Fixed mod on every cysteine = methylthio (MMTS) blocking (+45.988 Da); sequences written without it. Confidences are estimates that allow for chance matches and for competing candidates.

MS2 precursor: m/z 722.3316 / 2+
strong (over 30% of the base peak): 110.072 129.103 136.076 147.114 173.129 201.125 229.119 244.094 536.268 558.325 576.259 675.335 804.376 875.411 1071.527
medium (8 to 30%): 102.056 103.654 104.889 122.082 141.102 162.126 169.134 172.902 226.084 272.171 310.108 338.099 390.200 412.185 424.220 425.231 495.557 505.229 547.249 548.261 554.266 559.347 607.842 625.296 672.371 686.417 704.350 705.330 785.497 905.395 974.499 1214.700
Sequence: ENEPVAEVADENK
Confidence in the match: 0.99
Mods: none; Molecular formula: C59H94N16O26; Calculated monoisotopic mass: 1442.6525 Da; Mass error: -2.7 ppm; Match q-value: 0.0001; Protein match: Chitin biosynthesis protein CHS5 (CHS5, Q12114); Species: Saccharomyces cerevisiae
Ion assignments: 102.056 = a1 | 129.103 = y1-H2O | 147.114 = y1 | 226.084 = b2-H2O | 244.094 = b2 | 390.200 = y3 | 505.229 = y4 | 536.268 = y10^2 | 576.259 = y5 | 675.335 = y6 | 804.376 = y7 | 875.411 = y8 | 1071.527 = y10

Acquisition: Species of origin: Saccharomyces cerevisiae. Sample conditions: material: mitochondria; method: Orbitrap Exploris 480, DDA positive mode. Peptides were produced with trypsin as the protease.